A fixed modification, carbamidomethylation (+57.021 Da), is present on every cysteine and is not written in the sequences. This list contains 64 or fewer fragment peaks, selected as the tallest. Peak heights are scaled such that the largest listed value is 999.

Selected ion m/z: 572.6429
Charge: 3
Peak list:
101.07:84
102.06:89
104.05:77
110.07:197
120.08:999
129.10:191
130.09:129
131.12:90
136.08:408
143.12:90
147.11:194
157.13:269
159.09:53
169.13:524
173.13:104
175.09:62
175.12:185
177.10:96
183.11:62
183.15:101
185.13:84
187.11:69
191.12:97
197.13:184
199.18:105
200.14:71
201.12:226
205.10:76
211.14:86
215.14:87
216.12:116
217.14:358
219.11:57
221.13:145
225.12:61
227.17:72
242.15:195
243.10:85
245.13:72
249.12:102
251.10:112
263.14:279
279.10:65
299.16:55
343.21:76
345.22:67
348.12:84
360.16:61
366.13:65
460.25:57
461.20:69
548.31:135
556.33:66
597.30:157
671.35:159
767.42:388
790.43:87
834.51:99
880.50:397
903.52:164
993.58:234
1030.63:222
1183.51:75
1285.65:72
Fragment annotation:
175.12: y1
345.22: y3
460.25: y4
597.30: y5
299.16: y5^2
767.42: y7
880.50: y8
993.58: y9
245.13: b2
360.16: b3
217.14: a2
348.12: DYS-18 internal
366.13: DYS internal
104.05: imm. M
110.07: imm. H
136.08: imm. Y
Potential peptides:
- IMDYSLLLGIHDVAR	confident
PTMs: none
Theoretical neutral mass: 1714.9076 Da
Precursor mass error: -0.4 ppm
Cleavages seen: 9 of 14
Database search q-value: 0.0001
Species: Danio rerio
Neutral mass: 1714.907 Da
Residues the ladder does not order: I1-M2, Y4-L6, G9-I10, V13-A14

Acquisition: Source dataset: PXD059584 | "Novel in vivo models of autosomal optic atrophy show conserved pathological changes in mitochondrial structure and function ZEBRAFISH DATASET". The origin of the sample is Danio rerio. Recorded for this sample: material: larval heads. Protease used: trypsin. MS instrument: Q Exactive. The software merged each recognised isotope cluster into one peak at charge 1.